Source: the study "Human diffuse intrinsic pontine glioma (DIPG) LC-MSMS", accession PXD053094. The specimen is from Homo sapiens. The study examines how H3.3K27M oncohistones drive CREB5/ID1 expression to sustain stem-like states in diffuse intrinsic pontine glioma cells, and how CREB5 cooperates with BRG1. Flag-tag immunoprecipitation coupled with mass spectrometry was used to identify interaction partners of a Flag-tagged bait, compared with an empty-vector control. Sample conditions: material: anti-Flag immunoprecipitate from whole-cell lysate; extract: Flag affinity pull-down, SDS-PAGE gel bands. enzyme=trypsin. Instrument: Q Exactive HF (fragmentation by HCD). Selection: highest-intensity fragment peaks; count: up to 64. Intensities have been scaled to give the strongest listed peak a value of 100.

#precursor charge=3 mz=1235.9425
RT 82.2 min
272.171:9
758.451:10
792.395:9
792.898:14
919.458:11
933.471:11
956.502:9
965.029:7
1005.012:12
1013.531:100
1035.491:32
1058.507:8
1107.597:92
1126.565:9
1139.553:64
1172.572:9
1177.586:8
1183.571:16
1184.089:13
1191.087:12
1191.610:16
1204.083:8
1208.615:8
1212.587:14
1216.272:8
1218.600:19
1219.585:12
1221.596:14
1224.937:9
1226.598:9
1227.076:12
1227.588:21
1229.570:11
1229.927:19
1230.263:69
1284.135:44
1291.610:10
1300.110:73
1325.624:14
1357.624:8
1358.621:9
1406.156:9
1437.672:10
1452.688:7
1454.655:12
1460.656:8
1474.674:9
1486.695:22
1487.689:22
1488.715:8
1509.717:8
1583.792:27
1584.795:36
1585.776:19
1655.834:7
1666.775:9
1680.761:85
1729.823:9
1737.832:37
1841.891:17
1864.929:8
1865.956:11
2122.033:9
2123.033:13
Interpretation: LLLFDRHPDGVASVSFRDPEEADYC(+71.04)IQTLDGR
Assignment confidence: 40%
Close rivals: none close
Precursor neutral mass: 3704.806 Da
Peak assignments: b6 (758.451), b18-NH3 2+ (1005.012), b18 2+ (1013.531), b9 (1107.597), b20 2+ (1126.565), y9 (1139.553), b21 2+ (1191.087), b22 2+ (1226.598), p-H2O 3+ (1229.927), p-NH3 3+ (1230.263), b23 2+ (1284.135), y23-NH3 2+ (1291.610), y23 2+ (1300.110), y11 (1325.624), y24 2+ (1357.624), y25 2+ (1406.156), b25 2+ (1452.688), y12 (1454.655), y26 2+ (1474.674), y14 (1680.761), b30 2+ (1737.832)